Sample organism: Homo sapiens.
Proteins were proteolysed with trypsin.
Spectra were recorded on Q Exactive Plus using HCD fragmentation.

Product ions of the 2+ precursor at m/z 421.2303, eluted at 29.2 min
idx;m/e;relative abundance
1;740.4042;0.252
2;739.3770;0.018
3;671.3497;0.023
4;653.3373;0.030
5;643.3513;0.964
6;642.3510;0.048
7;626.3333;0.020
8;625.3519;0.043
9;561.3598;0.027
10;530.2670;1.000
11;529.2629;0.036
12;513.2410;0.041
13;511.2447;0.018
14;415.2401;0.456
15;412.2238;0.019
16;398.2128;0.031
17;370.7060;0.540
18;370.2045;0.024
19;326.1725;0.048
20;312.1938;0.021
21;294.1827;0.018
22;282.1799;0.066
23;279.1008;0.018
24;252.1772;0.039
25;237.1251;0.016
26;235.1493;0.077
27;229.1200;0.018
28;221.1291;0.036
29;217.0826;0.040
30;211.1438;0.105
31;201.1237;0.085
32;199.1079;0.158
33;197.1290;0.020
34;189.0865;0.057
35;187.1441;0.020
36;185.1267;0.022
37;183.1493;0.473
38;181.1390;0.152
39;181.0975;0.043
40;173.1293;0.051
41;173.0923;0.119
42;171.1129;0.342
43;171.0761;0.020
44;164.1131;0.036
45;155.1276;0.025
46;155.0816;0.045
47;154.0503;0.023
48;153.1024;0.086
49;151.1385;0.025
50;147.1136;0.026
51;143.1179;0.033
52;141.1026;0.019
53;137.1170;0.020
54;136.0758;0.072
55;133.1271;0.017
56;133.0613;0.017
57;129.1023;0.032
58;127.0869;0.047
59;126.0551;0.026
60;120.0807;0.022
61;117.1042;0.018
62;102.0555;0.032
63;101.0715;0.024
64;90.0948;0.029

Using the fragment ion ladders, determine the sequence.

The uncharged mass of the precursor at m/z 421.2303 (2+) is 840.446 Da.

Starting from water plus a proton (19.018), the y series reads from the C-terminus:
y1 181.1390: +162.1212 = R(+6.02)
y2 252.1772: +71.0382 = A
y3 415.2401: +163.0629 = Y
y4 530.2670: +115.0269 = D
y5 643.3513: +113.0843 = L/I
y6 740.4042: +97.0529 = P
Delta (MH+ - last y): 101.05 = T

Take a proton (1.007) as the start and read the b series from the N-terminus:
b2 199.1079: +198.1006 = a gap that could be P + T
b3 312.1938: +113.0859 = L/I

Matched to TPIDYAR(+6), 840.444 Da calc. Telling L from I takes more than these masses.

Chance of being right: 85%
Could also be: TPLDYAR(+6) (confidence 10%)
Fragment ions for the first candidate:
| m/z | ion |
|---|---|
| 181.1390 | y1+ |
| 252.1772 | y2+ |
| 415.2401 | y3+ |
| 530.2670 | y4+ |
| 643.3513 | y5+ |
| 740.4042 | y6+ |
| 370.7060 | y6++ |
| 199.1079 | b2+ |
| 312.1938 | b3+ |
| 164.1131 | y1-NH3+ |
| 235.1493 | y2-NH3+ |
| 398.2128 | y3-NH3+ |
| 513.2410 | y4-NH3+ |
| 181.0975 | b2-H2O+ |
| 294.1827 | b3-H2O+ |
| 171.1129 | a2+ |
| 412.2238 | parent-H2O++ |
| 183.1493 | internal-PI-CO |
| 201.1237 | internal-ID-CO |
| 211.1438 | internal-PI |
| 229.1200 | internal-ID |
| 326.1725 | internal-PID |
| 136.0758 | imm. Y |